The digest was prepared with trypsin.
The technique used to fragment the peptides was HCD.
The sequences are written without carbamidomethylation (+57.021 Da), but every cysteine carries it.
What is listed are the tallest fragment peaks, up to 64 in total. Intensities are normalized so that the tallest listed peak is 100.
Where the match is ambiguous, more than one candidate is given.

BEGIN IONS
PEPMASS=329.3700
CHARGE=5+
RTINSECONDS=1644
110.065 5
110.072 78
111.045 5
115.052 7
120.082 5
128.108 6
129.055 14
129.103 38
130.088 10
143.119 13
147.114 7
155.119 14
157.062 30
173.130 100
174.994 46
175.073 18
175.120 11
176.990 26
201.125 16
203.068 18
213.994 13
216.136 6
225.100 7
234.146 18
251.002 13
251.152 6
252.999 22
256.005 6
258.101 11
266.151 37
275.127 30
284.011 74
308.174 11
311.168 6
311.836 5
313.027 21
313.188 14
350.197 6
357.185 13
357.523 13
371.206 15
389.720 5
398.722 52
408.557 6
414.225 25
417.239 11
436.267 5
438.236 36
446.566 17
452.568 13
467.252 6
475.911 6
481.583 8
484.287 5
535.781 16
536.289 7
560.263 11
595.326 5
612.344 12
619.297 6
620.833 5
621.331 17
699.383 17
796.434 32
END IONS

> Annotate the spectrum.
147.114 [y1]; 234.146 [y2]; 371.206 [y3]; 484.287 [y4]; 612.344 [y5]; 699.383 [y6]; 350.197 [y6++]; 796.434 [y7]; 398.722 [y7++]; 266.151 [y7+++]; 467.252 [y8++]; 311.836 [y8+++]; 535.781 [y9++]; 357.523 [y9+++]; 620.833 [y11++]; 414.225 [y11+++]; 452.568 [y12+++]; 481.583 [y13+++]; 201.125 [b2]; 129.103 [y1-H2O]; 130.088 [y1-NH3]; 216.136 [y2-H2O]; 595.326 [y5-NH3]; 389.720 [y7-H2O++]; 173.130 [a2]; 175.073 [int. SD-CO]; 203.068 [int. SD]; 225.100 [int. HS]; 251.152 [int. LH]; 275.127 [int. HH]; 308.174 [int. GLH]; 110.072 [immonium H]

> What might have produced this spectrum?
{"TVSDGLHHPSQLHSK": "90%"}

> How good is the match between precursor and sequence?
The calculated m/z equals 329.3717; accordingly, the error equals -5.3 ppm.